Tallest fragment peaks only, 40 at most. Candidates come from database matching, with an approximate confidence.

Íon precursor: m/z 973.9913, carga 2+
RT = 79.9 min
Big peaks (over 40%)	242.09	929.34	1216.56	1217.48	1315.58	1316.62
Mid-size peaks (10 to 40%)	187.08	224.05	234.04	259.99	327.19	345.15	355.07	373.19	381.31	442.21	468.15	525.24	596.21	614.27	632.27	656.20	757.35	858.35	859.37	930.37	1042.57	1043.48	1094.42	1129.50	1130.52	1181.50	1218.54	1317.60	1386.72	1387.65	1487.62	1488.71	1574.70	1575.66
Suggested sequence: ASTLSTAVSSLATTGMSFSK, 99%
Modifications: none; Matched intensity: 72%; Neutral mass: 1945.968 Da; Order not shown by the fragments: A1-T3, G15-M16, S19-K20
Annotation:
- 1216.56: y12
- 1217.48: y12 13C
- 1315.58: y13
- 929.34: y9
- 242.09: b3-H2O
- 757.35: y7
- 858.35: y8
- 1386.72: y14
- 930.37: y9 13C
- 656.20: y6
- 468.15: y4
- 1387.65: y14 13C
- 1129.50: y11
- 355.07: b4-H2O
- 373.19: b4
- 1042.57: y10
- 259.99: b3
- 859.37: y8 13C
- 442.21: b5-H2O
- 1487.62: y15
- 1574.70: y16
- 234.04: y2
- 381.31: y3
- 614.27: b7-H2O
- 1043.48: y10 13C
- 632.27: b7
- 345.15: a4

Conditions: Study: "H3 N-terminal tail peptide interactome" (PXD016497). The sample analysed here came from Xenopus laevis. Conditions of this sample: material: egg extract; extract: biotinylated H3.3 N-terminal tail peptide pull-down, streptavidin beads. The digestion used trypsin. Spectra were recorded on Orbitrap Fusion using HCD fragmentation. Expect fragment mass errors of up to 0.5 m/z.